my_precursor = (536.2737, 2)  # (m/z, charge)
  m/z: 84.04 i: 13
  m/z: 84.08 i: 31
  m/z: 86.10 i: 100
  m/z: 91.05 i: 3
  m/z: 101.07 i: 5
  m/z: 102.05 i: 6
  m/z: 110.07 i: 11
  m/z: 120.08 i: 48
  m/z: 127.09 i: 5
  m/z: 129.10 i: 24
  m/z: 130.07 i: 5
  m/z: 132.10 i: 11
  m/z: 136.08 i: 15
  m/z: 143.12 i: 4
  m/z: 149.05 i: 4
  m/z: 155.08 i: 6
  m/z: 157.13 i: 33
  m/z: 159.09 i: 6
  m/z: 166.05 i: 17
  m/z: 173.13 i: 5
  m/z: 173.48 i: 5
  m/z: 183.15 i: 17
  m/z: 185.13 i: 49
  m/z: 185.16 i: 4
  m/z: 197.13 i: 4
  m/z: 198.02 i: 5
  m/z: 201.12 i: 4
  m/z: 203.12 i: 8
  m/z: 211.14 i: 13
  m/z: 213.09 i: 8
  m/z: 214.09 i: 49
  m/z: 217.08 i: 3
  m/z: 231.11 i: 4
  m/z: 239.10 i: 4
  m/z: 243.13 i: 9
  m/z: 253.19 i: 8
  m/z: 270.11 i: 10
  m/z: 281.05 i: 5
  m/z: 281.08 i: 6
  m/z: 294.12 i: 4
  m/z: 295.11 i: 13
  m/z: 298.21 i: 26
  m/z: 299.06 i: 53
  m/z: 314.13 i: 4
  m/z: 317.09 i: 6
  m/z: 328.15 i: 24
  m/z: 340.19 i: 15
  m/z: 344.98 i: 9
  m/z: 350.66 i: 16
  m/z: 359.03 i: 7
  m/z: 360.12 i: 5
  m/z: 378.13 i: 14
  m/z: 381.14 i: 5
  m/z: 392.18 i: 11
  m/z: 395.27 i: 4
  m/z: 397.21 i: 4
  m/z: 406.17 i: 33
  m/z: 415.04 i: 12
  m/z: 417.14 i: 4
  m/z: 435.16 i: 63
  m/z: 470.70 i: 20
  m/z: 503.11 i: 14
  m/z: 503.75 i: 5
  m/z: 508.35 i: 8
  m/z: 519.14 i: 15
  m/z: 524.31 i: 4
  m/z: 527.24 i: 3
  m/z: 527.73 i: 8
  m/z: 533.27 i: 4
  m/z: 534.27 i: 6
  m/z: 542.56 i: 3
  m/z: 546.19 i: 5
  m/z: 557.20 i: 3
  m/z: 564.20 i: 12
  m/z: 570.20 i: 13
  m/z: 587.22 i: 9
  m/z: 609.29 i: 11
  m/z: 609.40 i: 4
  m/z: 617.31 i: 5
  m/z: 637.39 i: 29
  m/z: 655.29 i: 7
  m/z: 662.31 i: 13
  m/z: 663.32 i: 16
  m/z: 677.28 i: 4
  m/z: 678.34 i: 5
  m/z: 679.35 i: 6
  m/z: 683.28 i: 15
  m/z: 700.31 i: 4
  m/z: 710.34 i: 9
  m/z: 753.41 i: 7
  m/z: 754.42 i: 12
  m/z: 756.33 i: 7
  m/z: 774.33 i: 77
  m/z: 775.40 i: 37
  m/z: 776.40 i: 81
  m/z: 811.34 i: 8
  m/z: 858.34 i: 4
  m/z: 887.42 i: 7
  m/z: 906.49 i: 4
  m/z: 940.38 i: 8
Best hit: ALLPLEGPDM(+15.99), near certain
Modifications: oxidation on M10
Chemical formula: C47H78N10O16S
Theoretical neutral mass: 1070.5318 Da
Mass error: +1.0 ppm
Intensity explained: 39%
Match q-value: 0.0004
From protein: Protein mono-ADP-ribosyltransferase PARP10 (PARP10, Q53GL7)
Protein's organism: Homo sapiens
Neutral mass: 1070.533 Da
Order not fixed by the main ion series: A1-L2
Assignments: 166.05 -> y1 | 281.08 -> y2 | 378.13 -> y3 | 435.16 -> y4 | 564.20 -> y5 | 677.28 -> y6 | 774.33 -> y7 | 887.42 -> y8 | 185.13 -> b2 | 298.21 -> b3 | 395.27 -> b4 | 508.35 -> b5 | 637.39 -> b6 | 906.49 -> b9 | 217.08 -> y2-CH4SO | 314.13 -> y3-CH4SO | 360.12 -> y3-H2O | 417.14 -> y4-H2O | 546.19 -> y5-H2O | 710.34 -> y7-CH4SO | 756.33 -> y7-H2O | 157.13 -> a2 | 609.40 -> a6 | 270.11 -> internal GPD | 340.19 -> internal PLE | 397.21 -> internal PLEG | 609.29 -> internal PLEGPD | 84.04 -> immonium E-H2O | 86.10 -> immonium L/I | 102.05 -> immonium E

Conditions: The sample originates from Homo sapiens. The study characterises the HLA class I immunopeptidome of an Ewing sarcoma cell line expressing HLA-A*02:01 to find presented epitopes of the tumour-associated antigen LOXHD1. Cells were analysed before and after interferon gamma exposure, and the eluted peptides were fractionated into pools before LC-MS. Experimental condition: run type: fraction series; strain: SK-N-MC expressing HLA-A*02:01; material: cells; health: Ewing sarcoma; treatment: interferon gamma; dose: 100 IU/mL; time: 24 h; extract: HLA class I peptides (bb7.2 immunoprecipitation); fraction: 7. Sample preparation did not include digestion with a protease. How were the spectra acquired? On Orbitrap Fusion, using HCD.